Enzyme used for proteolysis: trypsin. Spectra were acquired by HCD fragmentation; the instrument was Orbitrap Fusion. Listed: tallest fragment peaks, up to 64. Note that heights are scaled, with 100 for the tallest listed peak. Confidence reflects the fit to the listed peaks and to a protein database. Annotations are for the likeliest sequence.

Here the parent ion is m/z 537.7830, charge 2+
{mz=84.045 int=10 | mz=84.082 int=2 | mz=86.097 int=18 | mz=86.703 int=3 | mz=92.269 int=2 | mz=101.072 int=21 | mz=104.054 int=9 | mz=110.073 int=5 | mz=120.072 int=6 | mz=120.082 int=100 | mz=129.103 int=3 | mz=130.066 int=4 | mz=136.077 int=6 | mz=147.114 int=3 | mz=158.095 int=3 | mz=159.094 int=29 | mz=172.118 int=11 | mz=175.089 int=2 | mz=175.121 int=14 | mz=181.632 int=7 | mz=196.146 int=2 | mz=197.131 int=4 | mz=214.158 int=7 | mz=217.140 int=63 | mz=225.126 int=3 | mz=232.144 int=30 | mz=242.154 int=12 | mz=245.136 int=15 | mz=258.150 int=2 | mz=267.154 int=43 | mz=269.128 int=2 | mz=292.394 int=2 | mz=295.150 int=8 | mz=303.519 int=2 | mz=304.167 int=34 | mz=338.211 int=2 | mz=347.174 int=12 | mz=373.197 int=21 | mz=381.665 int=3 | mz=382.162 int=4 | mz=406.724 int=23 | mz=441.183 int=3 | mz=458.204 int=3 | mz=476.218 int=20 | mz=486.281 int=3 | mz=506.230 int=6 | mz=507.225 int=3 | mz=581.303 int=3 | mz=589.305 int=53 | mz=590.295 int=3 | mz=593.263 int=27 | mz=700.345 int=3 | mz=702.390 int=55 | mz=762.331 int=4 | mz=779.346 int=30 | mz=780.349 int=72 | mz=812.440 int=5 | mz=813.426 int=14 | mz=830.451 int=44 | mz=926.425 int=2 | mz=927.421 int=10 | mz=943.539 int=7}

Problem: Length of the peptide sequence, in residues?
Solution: 9 residues long.

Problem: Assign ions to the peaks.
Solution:
- 175.121: y1 +R
- 232.144: y2 +G
- 347.174: y3 +D
- 476.218: y4 +E
- 589.305: y5 +L
- 702.390: y6 +I
- 830.451: y7 +Q
- 943.539: y8 +L
- 245.136: b2 +ML
- 373.197: b3 +Q
- 486.281: b4 +I
- 158.095: y1-NH3
- 458.204: y4-H2O
- 812.440: y7-H2O
- 813.426: y7-NH3
- 406.724: y7-H2O++
- 217.140: a2
- 214.158: int(LQ-CO)
- 242.154: int(LQ)
- 84.045: immonium E-H2O
- 86.097: immonium L/I
- 101.072: immonium Q
- 104.054: immonium M

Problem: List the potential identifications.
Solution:
- MLQILEDGR	99%

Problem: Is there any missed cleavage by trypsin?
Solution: Zero missed sites.

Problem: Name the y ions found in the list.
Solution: y1, y2, y3, y4, y5, y6, y7 and y8.

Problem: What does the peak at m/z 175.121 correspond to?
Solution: That's y1 at m/z 175.121, in other words the last residue (R), charge 1+.